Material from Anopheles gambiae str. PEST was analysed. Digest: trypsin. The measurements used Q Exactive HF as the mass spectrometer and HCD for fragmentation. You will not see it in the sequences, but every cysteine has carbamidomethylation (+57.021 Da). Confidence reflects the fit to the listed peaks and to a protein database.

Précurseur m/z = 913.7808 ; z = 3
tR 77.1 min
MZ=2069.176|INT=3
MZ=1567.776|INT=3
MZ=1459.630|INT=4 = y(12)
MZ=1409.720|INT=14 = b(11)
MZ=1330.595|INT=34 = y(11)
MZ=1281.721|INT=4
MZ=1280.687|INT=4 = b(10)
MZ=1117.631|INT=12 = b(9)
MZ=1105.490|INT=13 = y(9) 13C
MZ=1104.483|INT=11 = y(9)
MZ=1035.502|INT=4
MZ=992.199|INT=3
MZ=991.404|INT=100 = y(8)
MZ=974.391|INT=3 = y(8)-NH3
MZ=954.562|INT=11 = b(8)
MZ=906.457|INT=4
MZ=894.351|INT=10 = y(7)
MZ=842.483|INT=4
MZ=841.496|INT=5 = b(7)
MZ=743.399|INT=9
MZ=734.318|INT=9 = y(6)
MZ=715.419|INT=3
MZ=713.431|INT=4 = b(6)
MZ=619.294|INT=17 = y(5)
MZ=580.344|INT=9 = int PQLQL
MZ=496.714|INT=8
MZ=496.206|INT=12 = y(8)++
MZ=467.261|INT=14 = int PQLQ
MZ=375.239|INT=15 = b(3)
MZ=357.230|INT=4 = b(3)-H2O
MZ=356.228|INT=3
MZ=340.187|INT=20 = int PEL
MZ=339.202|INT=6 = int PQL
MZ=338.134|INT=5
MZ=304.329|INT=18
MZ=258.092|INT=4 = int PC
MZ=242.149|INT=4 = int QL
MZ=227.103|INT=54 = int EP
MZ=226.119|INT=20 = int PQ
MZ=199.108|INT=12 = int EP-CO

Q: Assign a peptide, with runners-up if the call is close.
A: KFVPQLQLYYEPELPCDSNGWR
Confidence in the match: 0.99

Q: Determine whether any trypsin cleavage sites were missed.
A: Cleavage was missed after K1, for a total of 1.

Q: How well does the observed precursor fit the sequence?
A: The calculated m/z is 913.7794, so the error is +1.6 ppm.

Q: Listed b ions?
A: b3, b6, b7, b8, b9, b10 and b11.